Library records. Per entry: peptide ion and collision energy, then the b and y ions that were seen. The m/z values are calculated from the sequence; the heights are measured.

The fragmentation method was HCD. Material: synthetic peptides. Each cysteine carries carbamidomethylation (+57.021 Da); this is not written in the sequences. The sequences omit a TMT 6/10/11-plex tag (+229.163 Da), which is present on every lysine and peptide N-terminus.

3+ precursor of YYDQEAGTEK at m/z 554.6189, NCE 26
303.687 30 y(3)^2+
367.716 20 y(5)^2+
376.276 330 y(1)
432.237 30 y(6)^2+
505.318 430 y(2)
556.297 380 b(2)
606.366 280 y(3)
663.387 999 y(4)
671.324 360 b(3)
734.425 450 y(5)
799.382 160 b(4)
863.467 120 y(6)
928.425 160 b(5)
999.462 40 b(6)

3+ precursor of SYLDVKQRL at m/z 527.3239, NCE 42
132.102 40 y(1)
288.203 60 y(2)
317.202 260 b(1)
387.263 20 y(4)^2+
416.262 40 y(3)
436.798 599 y(5)^2+
480.266 500 b(2)
494.311 80 y(6)^2+
550.853 40 y(7)^2+
582.855 390 b(6)^2+
593.350 210 b(3)
632.385 110 y(8)^2+
646.884 190 b(7)^2+
708.377 999 b(4)
773.519 20 y(4)
807.445 60 b(5)
872.588 20 y(5)
987.615 50 y(6)

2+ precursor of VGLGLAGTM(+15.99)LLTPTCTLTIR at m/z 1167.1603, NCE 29
175.119 330 y(1)
288.203 60 y(2)
329.239 559 b(1)
386.260 190 b(2)
389.251 60 y(3)
499.344 519 b(3)
502.335 40 y(4)
556.366 330 b(4)
603.382 70 y(5)
669.450 659 b(5)
740.487 659 b(6)
763.413 40 y(6)
797.508 200 b(7)
864.461 30 y(7)
898.556 250 b(8)
961.514 999 y(8)
1003.045 50 y(19)^2+
1045.591 170 b(9)
1062.561 619 y(9)
1175.645 290 y(10)
1271.760 350 b(11)
1288.729 260 y(11)
1372.807 539 b(12)
1435.765 90 y(12)
1536.812 80 y(13)
1593.834 310 y(14)
1664.871 300 y(15)
1777.955 50 y(16)
1834.977 220 y(17)

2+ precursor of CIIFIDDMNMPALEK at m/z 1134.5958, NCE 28
376.276 619 y(1)
390.201 370 b(1)
503.285 549 b(2)
505.318 240 y(2)
616.369 859 b(3)
618.402 130 y(3)
689.440 50 y(4)
763.437 529 b(4)
786.492 999 y(5)
876.521 589 b(5)
917.533 200 y(6)
991.548 380 b(6)
1031.576 170 y(7)
1106.575 410 b(7)
1162.616 270 y(8)
1237.616 60 b(8)
1277.643 230 y(9)
1351.659 150 b(9)
1392.670 190 y(10)
1482.699 150 b(10)
1505.754 90 y(11)
1652.823 100 y(12)

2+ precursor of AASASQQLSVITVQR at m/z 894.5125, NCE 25
175.119 859 y(1)
301.207 999 b(1)
303.178 340 y(2)
372.244 949 b(2)
402.246 250 y(3)
459.276 629 b(3)
503.294 779 y(4)
530.314 719 b(4)
616.378 490 y(5)
617.346 390 b(5)
715.446 220 y(6)
744.412 50 y(14)^2+
745.404 400 b(6)
802.478 629 y(7)
873.463 769 b(7)
915.562 380 y(8)
986.547 519 b(8)
1043.621 370 y(9)
1073.579 260 b(9)
1171.679 220 y(10)
1172.647 400 b(10)
1258.711 450 y(11)
1285.731 480 b(11)
1329.749 320 y(12)
1386.779 180 b(12)
1416.781 490 y(13)
1485.847 80 b(13)
1487.818 480 y(14)
1613.906 170 b(14)

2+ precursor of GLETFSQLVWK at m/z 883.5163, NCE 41
287.192 569 b(1)
376.276 849 y(1)
400.276 440 b(2)
529.318 849 b(3)
562.355 999 y(2)
630.366 669 b(4)
661.423 340 y(3)
774.508 160 y(4)
777.434 420 b(5)
864.466 450 b(6)
902.566 60 y(5)
989.598 90 y(6)
992.525 839 b(7)
1105.609 470 b(8)
1136.667 40 y(7)
1204.677 210 b(9)
1237.714 50 y(8)
1366.757 20 y(9)
1390.757 30 b(10)

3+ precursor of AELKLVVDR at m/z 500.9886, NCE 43
175.119 999 y(1)
290.146 50 y(2)
301.207 100 b(1)
389.214 50 y(3)
430.250 160 b(2)
450.800 370 b(4)^2+
479.816 20 y(6)^2+
488.283 50 y(4)
507.342 280 b(5)^2+
536.358 40 y(7)^2+
556.876 130 b(6)^2+
600.879 30 y(8)^2+
601.367 60 y(5)
606.410 20 b(7)^2+
663.924 110 b(8)^2+
958.625 10 y(6)

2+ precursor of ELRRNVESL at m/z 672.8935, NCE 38
132.102 70 y(1)
219.134 140 y(2)
348.177 20 y(3)
359.213 390 b(1)
392.753 260 b(4)^2+
437.249 200 y(7)^2+
449.775 270 b(5)^2+
472.297 100 b(2)
493.791 639 y(8)^2+
499.309 110 b(6)^2+
561.288 10 y(5)
563.830 999 b(7)^2+
607.346 460 b(8)^2+
628.398 120 b(3)
717.389 160 y(6)
784.499 20 b(4)
873.490 50 y(7)
986.574 130 y(8)
1126.653 20 b(7)

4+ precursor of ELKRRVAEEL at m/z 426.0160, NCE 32
132.102 426 y(1)
261.145 13 y(2)
329.223 67 b(4)^3+
359.213 133 b(1)
381.257 80 b(5)^3+
410.589 93 y(8)^3+
414.280 40 b(6)^3+
415.281 67 b(3)^2+
436.751 27 y(7)^2+
437.959 80 b(7)^3+
448.284 213 y(9)^3+
472.297 53 b(2)
480.973 573 b(8)^3+
493.332 27 b(4)^2+
523.987 999 b(9)^3+